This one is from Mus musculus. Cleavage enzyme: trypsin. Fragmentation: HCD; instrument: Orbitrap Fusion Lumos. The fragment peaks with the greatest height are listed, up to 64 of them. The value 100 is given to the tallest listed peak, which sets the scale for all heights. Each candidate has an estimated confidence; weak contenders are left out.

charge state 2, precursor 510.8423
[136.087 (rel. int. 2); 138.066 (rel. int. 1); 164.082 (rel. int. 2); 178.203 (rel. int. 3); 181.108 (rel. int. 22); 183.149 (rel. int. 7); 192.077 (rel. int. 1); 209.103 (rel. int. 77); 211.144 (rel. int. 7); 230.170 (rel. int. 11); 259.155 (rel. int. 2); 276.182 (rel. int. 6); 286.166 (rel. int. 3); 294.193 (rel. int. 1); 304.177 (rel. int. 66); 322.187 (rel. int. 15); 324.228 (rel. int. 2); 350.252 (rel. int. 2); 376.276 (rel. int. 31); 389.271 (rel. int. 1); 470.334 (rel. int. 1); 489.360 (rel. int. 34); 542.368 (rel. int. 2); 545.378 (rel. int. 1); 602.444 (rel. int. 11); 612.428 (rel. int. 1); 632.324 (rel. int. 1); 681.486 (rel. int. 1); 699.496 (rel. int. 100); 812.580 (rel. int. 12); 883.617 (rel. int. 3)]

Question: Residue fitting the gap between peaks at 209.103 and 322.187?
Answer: The gap equals 113.084 and corresponds to leucine or isoleucine (L/I), which has a residue mass of 113.084.

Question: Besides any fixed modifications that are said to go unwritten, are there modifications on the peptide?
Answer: Yes, the following: a TMT 6/10/11-plex tag on K7.

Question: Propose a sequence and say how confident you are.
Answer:
  HAIPIIK[+229.1629] (99%)

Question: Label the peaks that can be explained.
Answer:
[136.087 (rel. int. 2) unassigned; 138.066 (rel. int. 1) unassigned; 164.082 (rel. int. 2) unassigned; 178.203 (rel. int. 3) unassigned; 181.108 (rel. int. 22) a2; 183.149 (rel. int. 7) internal IP-CO; 192.077 (rel. int. 1) unassigned; 209.103 (rel. int. 77) b2; 211.144 (rel. int. 7) internal IP; 230.170 (rel. int. 11) tag ion; 259.155 (rel. int. 2) unassigned; 276.182 (rel. int. 6) unassigned; 286.166 (rel. int. 3) unassigned; 294.193 (rel. int. 1) a3; 304.177 (rel. int. 66) b3-H2O; 322.187 (rel. int. 15) b3; 324.228 (rel. int. 2) internal IPI; 350.252 (rel. int. 2) y4^2+; 376.276 (rel. int. 31) y1; 389.271 (rel. int. 1) unassigned; 470.334 (rel. int. 1) unassigned; 489.360 (rel. int. 34) y2; 542.368 (rel. int. 2) unassigned; 545.378 (rel. int. 1) unassigned; 602.444 (rel. int. 11) y3; 612.428 (rel. int. 1) unassigned; 632.324 (rel. int. 1) unassigned; 681.486 (rel. int. 1) y4-H2O; 699.496 (rel. int. 100) y4; 812.580 (rel. int. 12) y5; 883.617 (rel. int. 3) y6]

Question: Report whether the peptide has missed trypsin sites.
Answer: The peptide contains none.